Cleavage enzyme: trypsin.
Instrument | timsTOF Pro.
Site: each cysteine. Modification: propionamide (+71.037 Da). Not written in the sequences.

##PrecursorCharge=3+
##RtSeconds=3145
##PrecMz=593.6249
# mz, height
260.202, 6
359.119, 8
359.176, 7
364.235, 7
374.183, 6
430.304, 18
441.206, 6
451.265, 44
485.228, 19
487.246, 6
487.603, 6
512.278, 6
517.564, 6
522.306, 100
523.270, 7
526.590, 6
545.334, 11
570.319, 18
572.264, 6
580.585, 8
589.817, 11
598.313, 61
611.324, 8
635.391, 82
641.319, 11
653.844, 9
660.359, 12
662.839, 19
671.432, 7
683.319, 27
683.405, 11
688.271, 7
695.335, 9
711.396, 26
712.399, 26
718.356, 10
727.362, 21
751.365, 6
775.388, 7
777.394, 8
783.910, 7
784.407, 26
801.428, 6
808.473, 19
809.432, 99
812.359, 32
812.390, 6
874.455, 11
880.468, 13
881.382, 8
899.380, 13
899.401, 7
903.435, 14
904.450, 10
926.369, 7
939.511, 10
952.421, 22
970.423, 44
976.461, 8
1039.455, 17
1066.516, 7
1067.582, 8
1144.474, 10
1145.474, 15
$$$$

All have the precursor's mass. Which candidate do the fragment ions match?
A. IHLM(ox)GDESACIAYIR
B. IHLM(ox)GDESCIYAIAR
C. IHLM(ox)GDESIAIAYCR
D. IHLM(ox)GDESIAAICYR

Choose A, IHLM(ox)GDESACIAYIR.

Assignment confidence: secure
Assignments: {"y3": 451.27, "y4": 522.31, "y5": 635.39, "y6": 809.43, "y7": 880.47, "b3": 364.24, "b6": 683.32, "b7": 812.36, "b8": 899.40, "b9": 970.42, "b10": 1144.47, "b8-H2O": 881.38, "b9-H2O": 952.42, "internal ACI": 359.18}